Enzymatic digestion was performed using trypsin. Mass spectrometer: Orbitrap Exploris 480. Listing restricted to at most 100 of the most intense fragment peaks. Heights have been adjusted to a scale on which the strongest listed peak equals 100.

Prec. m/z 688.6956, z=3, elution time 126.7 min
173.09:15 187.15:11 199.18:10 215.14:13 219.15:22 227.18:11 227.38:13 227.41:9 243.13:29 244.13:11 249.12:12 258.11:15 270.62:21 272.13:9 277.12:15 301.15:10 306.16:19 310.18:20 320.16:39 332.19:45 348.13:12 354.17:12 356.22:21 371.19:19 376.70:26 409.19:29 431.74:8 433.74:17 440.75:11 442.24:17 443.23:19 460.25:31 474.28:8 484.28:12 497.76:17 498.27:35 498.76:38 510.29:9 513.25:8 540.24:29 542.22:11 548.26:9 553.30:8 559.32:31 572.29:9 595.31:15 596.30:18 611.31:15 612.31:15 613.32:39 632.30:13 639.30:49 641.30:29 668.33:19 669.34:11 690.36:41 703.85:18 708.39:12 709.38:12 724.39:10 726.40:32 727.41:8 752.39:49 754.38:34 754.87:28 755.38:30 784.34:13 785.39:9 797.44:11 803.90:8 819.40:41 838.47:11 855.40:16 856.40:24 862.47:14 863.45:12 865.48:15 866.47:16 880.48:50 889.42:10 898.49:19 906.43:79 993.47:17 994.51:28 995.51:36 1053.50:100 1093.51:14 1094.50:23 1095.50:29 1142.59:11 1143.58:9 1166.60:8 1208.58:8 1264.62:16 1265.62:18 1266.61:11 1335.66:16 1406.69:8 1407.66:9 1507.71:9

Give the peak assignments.
| m/z | ion |
|---|---|
| 332.19 | y3 |
| 460.25 | y4 |
| 559.32 | y5 |
| 690.36 | y6 |
| 819.40 | y7 |
| 906.43 | y8 |
| 1053.50 | y9 |
| 1166.60 | y10 |
| 258.11 | b2 |
| 371.19 | b3 |
| 484.28 | b4 |
| 613.32 | b5 |
| 726.40 | b6 |
| 797.44 | b7 |
| 898.49 | b8 |
| 443.23 | y4-NH3 |
| 889.42 | y8-NH3 |
| 354.17 | b3-NH3 |
| 595.31 | b5-H2O |
| 596.30 | b5-NH3 |
| 708.39 | b6-H2O |
| 709.38 | b6-NH3 |
| 880.48 | b8-H2O |
| 348.13 | internal SEM |
| 356.22 | internal EIL |

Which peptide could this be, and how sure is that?
QEILELATIFSEMVQGQK
Certainty: very high
Apparently also in the isolation window: RDHMVLLEFVTAAGITHGMDELYK [z=4] - y2 310.18, b3 409.19, b4 540.24, b5 639.30, b6 752.39, y7 855.40